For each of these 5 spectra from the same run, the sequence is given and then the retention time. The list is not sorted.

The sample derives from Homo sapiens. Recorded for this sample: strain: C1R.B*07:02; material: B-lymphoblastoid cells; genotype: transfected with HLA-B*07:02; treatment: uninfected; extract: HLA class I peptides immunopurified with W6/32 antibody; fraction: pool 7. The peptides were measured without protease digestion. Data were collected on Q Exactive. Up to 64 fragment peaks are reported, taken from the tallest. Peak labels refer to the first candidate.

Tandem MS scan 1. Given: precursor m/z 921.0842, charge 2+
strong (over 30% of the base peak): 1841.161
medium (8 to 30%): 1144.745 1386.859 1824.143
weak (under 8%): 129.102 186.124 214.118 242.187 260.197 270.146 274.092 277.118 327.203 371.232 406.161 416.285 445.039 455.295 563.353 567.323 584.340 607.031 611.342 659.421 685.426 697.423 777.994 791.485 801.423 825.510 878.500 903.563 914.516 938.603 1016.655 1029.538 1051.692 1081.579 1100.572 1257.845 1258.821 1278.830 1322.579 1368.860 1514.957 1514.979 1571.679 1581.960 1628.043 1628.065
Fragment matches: 260.197 = y2 +IK, 416.285 = y4 +GV, 563.353 = y5 +F, 903.563 = y8 +LNI, 1016.655 = y9 +I, 1144.745 = y10 +K, 1257.845 = y11 +I, 1386.859 = y12 +E, 1514.957 = y13 +K, 1628.043 = y14 +L, 214.118 = b2 +NV, 327.203 = b3 +L, 455.295 = b4 +K, 584.340 = b5 +E, 697.423 = b6 +I, 825.510 = b7 +K, 938.603 = b8 +I, 1051.692 = b9 +L, 1278.830 = b11 +NI, 1581.960 = b14 +FGV, 791.485 = b14 2+, 129.102 = y1-H2O, 242.187 = y2-H2O, 659.421 = y6-NH3, 1368.860 = y12-H2O, 685.426 = y12-NH3 2+, 567.323 = b5-NH3, 186.124 = a2, 1841.161 = precursor
Top hit: NVLKEIKILNIFGVIK - very high, 99%
Elution time: 65.6 minutes

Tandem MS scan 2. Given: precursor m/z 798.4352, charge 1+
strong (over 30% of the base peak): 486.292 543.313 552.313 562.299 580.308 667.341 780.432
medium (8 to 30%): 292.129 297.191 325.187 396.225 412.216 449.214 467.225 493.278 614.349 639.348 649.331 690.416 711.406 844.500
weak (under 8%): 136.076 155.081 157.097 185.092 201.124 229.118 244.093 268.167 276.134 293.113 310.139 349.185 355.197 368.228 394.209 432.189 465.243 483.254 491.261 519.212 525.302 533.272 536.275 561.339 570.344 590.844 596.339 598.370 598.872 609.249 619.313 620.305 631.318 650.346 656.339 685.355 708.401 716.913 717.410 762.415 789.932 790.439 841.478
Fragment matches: 486.292 = y5, 543.313 = y6 +G, 614.349 = y7 +A, 711.406 = y8 +P, 185.092 = b2 +SP, 467.225 = b6, 580.308 = b7 +L, 667.341 = b8 +S, 201.124 = y2-H2O, 525.302 = y6-H2O, 596.339 = y7-H2O, 449.214 = b6-H2O, 562.299 = b7-H2O, 649.331 = b8-H2O, 157.097 = a2, 552.313 = a7, 639.348 = a8, 780.432 = precursor-H2O, 155.081 = internal GP, 268.167 = internal PGL, 325.187 = internal GPGL, 355.197 = internal PGLS, 493.278 = internal PAGPGL
Top hit: SPAGPGLSL - very high, 99%
Elution time: 51.2 minutes

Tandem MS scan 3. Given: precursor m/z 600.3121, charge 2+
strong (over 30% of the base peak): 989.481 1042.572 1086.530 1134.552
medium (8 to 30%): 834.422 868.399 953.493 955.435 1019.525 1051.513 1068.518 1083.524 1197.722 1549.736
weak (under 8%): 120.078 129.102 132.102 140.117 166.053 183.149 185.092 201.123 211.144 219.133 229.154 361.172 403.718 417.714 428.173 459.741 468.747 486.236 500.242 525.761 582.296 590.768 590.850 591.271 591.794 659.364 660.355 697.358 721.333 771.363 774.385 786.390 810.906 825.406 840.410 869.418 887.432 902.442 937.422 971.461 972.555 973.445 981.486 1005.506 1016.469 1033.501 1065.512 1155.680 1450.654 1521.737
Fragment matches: 132.102 = y1 +L, 219.133 = y2 +S, 659.364 = y5 +RHF, 774.385 = y6 +D, 902.442 = y7 +Q, 989.481 = y8 +S, 1086.530 = y9 +P, 211.144 = b2 +LP, 697.358 = b6, 834.422 = b7 +H, 417.714 = b7 2+, 981.486 = b8 +F, 1068.518 = b9 +S, 201.123 = y2-H2O, 971.461 = y8-H2O, 486.236 = y8-H2O 2+, 525.761 = b9-H2O 2+, 183.149 = a2, 953.493 = a8, 591.794 = precursor-NH3 2+, 185.092 = internal PS, 428.173 = internal PSQD, 721.333 = internal PSQDRH
Top hit: LPSQDRHFSL - very high, 99%
Elution time: 33.5 minutes

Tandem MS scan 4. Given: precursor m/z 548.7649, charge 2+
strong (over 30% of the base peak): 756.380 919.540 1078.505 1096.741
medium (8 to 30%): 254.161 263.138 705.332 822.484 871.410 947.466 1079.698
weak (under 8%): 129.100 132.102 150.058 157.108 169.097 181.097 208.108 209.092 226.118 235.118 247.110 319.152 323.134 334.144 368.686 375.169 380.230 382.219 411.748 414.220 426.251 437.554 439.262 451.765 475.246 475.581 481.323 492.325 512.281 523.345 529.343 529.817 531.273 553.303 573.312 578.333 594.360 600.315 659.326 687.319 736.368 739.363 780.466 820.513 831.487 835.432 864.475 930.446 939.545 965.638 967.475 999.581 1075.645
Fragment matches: 150.058 = y1 +M, 375.169 = y3 +PQ, 531.273 = y4 +R, 659.326 = y5 +Q, 756.380 = y6 +P, 871.410 = y7 +D, 226.118 = b2 +QP, 947.466 = b8, 208.108 = b2-H2O, 209.092 = b2-NH3, 323.134 = b3-H2O, 705.332 = b6-NH3, 930.446 = b8-NH3, 382.219 = internal PQR
Top hit: QPDPQRPQM - very high, 99%
Elution time: 25.6 minutes

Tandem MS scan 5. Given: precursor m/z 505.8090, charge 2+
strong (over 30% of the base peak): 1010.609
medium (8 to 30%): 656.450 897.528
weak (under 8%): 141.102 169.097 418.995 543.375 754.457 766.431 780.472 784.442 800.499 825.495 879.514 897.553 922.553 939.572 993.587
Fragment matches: 656.450 = y5, 939.572 = y8 +PAD, 169.097 = b2 +AP, 766.431 = b7, 879.514 = b8 +L, 754.457 = y6-NH3, 825.495 = y7-NH3, 922.553 = y8-NH3, 141.102 = a2, 1010.609 = precursor
Top hit: APADVRRLL - very high, 99%
Elution time: 35.9 minutes